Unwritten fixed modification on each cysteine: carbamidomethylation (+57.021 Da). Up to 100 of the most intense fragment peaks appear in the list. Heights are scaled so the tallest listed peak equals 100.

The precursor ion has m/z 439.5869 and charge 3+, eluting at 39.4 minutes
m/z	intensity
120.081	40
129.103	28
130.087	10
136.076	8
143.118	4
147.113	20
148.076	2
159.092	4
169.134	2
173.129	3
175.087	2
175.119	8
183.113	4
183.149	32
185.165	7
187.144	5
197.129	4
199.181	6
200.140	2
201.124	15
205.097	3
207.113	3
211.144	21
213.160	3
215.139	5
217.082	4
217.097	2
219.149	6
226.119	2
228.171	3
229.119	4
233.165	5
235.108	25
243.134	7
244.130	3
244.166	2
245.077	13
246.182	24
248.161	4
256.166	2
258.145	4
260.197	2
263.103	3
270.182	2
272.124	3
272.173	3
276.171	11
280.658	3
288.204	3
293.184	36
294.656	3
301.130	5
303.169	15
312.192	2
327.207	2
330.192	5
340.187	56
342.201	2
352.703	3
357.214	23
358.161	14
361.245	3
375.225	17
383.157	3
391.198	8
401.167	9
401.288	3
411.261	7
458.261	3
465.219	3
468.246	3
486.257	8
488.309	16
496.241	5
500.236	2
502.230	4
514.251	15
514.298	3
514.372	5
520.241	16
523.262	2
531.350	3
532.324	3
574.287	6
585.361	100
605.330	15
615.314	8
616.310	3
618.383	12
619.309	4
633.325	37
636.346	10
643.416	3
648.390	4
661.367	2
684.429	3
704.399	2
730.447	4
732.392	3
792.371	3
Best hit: FKDEIVPIEVK
Posterior probability: 0.99
Modified residues: none | Calculated mass: 1315.7388 Da | Error: +0.1 ppm | Bonds covered: 9 of 10 | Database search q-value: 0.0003 | Measured neutral mass: 1315.739 Da | Residues whose order the peaks leave open: F1-K2
Peak labels: 585.361 (y5); 340.187 (int PIE); 120.081 (imm(F)); 633.325 (b5); 293.184 (y5++); 183.149 (int PI-CO); 129.103 (y1-H2O); 246.182 (y2); 357.214 (y3-H2O); 211.144 (int PI); 147.113 (y1); 375.225 (y3); 488.309 (y4); 520.241 (b4); 201.124 (int EV-CO); 605.330 (a5); 358.161 (int DEI); 245.077 (int DE); 276.171 (b2); 130.087 (y1-NH3); 391.198 (b3); 615.314 (b5-H2O); 486.257 (int KDEI); 243.134 (int EI); 185.165 (int IV-CO); 215.139 (int EI-CO); 197.129 (int VP); 502.230 (b4-H2O); 229.119 (int EV); 217.082 (int DE-CO); 228.171 (y2-H2O); 732.392 (b6); 213.160 (int IV); 684.429 (y6); 244.130 (int KD); 342.201 (int EIV); 169.134 (int VP-CO); 704.399 (a6)

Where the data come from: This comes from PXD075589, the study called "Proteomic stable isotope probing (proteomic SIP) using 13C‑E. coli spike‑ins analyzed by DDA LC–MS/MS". Sample conditions: organism: mouse gut microbiome with Escherichia coli spike-in; material: feces peptides spiked with E. coli peptides; treatment: 13C-labeled E. coli peptide spike-in; dose: 2 atom% 13C. Proteins were digested with trypsin. MS/MS on Orbitrap Fusion, fragmentation by HCD.